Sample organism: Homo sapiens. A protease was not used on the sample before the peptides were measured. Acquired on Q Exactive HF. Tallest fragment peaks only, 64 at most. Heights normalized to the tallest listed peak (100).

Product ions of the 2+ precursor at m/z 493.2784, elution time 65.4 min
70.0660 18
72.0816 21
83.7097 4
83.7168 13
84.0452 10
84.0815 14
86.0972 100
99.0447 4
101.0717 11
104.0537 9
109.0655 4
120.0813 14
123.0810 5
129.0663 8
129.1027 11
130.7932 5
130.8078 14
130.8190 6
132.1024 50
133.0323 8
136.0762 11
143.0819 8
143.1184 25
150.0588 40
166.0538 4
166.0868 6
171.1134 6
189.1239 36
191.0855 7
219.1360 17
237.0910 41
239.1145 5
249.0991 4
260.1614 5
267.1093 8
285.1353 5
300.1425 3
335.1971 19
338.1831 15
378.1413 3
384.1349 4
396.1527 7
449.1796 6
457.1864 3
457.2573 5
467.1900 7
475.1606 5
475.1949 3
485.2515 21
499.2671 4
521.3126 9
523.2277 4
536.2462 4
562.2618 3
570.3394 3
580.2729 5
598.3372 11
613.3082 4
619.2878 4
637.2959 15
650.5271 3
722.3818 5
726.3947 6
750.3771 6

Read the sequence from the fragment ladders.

Given a precursor m/z of 493.2784 and a charge of 2+, the neutral mass equals 984.542 Da.

The y series is read from the C-terminus and starts from water plus a proton (19.018):
y1 132.1024: +113.0846 = L/I
y2 189.1239: +57.0215 = G
y3 260.1614: +71.0375 = A
Delta mass, final y ion to intact peptide (MH+): 725.39 = a stretch that the mass alone does not identify

For the b series, read from the N-terminus and start from a proton (1.007):
b ion 338.1831: +337.1758 = a stretch that the mass alone does not identify
b ion 485.2515: +147.0684 = F
b ion 598.3372: +113.0857 = L/I
b ion 726.3947: +128.0575 = Q
Last b ion to MH+ minus water: 241.14 = a gap that may be L/I + Q (this step gives no order)

Together the steps give [337.1758 Da]FLQAGL, with each open stretch written as its mass. I and L are not distinguished.

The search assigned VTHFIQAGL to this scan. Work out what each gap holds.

VTH accounts for the 337.1758 gap (calc. 337.175).
Peptide mass: 984.539 Da (calculated).

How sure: 0.99
Fragment matches: immonium V (72.0816) | immonium Q-NH3 (84.0452) | immonium L/I (86.0972) | immonium Q (101.0717) | immonium F (120.0813) | y1 (132.1024) | y2-H2O (171.1134) | y2 (189.1239) | y3 (260.1614) | b3 (338.1831) | a4 (457.2573) | b4 (485.2515) | int THFI (499.2671) | a5 (570.3394) | b5 (598.3372) | b6 (726.3947)
Likely co-fragmented peptide: EHEALGISM/2 at m/z 493.73, with y1 (150.0588) | y2 (237.0910) | b2 (267.1093) | b3 (396.1527) | b4 (467.1900) | b5 (580.2729) | b6 (637.2959) | b7 (750.3771)